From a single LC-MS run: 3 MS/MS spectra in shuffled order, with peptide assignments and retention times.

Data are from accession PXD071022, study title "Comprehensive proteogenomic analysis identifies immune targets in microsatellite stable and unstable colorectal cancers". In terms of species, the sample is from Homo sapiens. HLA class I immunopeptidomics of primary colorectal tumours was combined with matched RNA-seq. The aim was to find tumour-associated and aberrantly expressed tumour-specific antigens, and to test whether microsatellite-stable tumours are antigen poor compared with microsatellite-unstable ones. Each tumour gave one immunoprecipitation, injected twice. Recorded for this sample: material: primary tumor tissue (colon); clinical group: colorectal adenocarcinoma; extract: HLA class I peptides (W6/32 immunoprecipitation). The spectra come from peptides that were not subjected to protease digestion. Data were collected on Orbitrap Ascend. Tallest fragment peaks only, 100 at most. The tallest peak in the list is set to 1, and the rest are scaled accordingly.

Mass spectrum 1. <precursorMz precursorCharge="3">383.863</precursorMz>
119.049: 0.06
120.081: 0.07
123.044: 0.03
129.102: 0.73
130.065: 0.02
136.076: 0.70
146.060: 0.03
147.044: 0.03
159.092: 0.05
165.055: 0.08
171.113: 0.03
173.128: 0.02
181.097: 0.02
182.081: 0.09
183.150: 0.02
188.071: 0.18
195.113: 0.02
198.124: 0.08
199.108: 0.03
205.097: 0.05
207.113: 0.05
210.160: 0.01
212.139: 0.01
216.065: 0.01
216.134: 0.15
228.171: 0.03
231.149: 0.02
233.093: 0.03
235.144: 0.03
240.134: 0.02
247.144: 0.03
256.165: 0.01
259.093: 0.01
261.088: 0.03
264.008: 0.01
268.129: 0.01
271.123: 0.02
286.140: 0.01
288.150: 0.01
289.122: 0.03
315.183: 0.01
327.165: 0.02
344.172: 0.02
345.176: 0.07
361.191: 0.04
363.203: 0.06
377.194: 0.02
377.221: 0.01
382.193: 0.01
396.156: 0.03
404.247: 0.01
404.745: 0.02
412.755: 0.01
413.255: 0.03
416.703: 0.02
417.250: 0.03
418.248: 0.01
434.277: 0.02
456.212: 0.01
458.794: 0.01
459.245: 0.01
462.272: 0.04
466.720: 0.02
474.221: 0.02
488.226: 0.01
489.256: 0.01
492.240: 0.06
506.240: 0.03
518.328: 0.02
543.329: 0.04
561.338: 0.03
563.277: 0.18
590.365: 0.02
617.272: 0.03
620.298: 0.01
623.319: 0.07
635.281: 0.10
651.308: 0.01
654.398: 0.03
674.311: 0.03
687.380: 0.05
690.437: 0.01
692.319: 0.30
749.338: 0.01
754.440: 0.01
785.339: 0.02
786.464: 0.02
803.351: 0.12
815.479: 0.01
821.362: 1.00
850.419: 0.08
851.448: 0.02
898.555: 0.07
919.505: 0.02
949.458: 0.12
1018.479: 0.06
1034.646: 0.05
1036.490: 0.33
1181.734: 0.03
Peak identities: 205.097 y1 +W | 492.240 y3 +MR | 563.277 y4 +A | 692.319 y5 +E | 821.362 y6 +E | 949.458 y7 +K | 1036.490 y8 +S | 344.172 y2-NH3 | 674.311 y5-H2O | 803.351 y6-H2O | 466.720 y7-NH3 2+ | 1018.479 y8-H2O | 173.128 a2 | 327.165 internal SKE-H2O | 345.176 internal SKE | 474.221 internal SKEE | 488.226 internal EAMR | 159.092 immonium W
Best hit: ISKEEAMRW
Confidence in the match: very high, 99%
Retention time: 51.8 min

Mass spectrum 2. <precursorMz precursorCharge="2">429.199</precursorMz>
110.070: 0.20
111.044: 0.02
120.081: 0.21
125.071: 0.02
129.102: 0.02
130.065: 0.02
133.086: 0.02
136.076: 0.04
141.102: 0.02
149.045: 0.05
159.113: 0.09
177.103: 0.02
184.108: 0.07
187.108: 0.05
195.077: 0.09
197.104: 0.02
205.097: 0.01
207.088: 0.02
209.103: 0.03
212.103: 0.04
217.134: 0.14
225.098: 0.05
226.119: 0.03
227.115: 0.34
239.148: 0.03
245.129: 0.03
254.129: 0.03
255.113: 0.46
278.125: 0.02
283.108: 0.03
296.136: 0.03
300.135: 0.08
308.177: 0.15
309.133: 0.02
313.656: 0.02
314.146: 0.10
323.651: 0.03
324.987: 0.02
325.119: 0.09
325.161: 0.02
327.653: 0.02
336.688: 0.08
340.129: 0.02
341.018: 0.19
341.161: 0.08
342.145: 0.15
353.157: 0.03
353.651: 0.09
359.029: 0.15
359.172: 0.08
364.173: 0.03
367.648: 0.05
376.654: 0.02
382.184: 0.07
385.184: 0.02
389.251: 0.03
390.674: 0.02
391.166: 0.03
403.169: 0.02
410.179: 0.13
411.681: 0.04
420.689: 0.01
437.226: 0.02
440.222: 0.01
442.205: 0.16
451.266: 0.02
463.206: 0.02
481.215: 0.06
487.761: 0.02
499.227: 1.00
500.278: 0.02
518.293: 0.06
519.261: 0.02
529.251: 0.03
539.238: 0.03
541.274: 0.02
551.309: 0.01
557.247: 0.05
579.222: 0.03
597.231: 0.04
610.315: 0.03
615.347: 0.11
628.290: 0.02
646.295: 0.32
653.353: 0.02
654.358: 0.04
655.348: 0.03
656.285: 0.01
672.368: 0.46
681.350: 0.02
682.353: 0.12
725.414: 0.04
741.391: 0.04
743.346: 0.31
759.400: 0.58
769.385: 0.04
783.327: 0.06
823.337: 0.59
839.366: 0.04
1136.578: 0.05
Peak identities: 227.115 y2 +HA | 314.146 y3 +S | 385.184 y4 +A | 442.205 y5 +G | 499.227 y6 +G | 646.295 y7 +F | 323.651 y7 2+ | 743.346 y8 +P | 212.103 b2 +NP | 359.172 b3 +F | 209.103 y2-H2O | 296.136 y3-H2O | 481.215 y6-H2O | 628.290 y7-H2O | 195.077 b2-NH3 | 341.161 b3-H2O | 342.145 b3-NH3 | 184.108 a2 | 420.689 precursor-NH3 2+ | 353.157 internal GASH | 110.070 immonium H | 120.081 immonium F
Best hit: NPFGGASHA
Confidence in the match: very high, 99%
Retention time: 31.1 min

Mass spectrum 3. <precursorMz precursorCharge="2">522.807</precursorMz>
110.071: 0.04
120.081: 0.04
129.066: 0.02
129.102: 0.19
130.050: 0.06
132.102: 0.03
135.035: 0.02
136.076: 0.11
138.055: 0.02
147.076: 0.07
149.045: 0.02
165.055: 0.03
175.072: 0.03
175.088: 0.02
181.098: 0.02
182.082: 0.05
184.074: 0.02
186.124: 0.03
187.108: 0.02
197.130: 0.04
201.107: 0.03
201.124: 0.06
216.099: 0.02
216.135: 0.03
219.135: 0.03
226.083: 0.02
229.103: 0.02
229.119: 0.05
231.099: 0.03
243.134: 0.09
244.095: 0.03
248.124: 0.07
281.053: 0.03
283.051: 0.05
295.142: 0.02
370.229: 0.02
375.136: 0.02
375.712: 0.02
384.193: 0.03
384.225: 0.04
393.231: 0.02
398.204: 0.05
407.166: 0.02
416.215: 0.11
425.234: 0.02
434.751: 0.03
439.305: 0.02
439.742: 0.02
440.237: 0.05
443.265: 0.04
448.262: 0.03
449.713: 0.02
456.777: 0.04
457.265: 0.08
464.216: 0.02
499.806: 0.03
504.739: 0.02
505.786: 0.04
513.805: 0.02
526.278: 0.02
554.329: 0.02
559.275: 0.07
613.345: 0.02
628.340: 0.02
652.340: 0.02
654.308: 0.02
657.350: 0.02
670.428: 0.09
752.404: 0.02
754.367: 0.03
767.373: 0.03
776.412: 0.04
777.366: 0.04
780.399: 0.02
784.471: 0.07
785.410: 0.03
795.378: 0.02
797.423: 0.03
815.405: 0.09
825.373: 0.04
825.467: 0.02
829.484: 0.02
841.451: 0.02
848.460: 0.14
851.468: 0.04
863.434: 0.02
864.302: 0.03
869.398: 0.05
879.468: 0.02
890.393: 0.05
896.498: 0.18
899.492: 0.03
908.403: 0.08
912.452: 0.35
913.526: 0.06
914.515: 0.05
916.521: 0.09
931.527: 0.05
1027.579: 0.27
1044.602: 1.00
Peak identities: 132.102 y1 +I | 829.484 y7 | 916.521 y8 +S | 216.135 b2 +KS | 670.428 b6 | 784.471 b7 +N | 913.526 b8 +E | 457.265 b8 2+ | 243.134 y2-H2O | 899.492 y8-NH3 | 439.305 b4-H2O | 554.329 b5-NH3 | 384.225 b7-NH3 2+ | 896.498 b8-NH3 | 448.262 b8-H2O 2+ | 513.805 precursor-H2O 2+
Best hit: KSKINVNEI
Confidence in the match: very high, 98%
Retention time: 38.4 min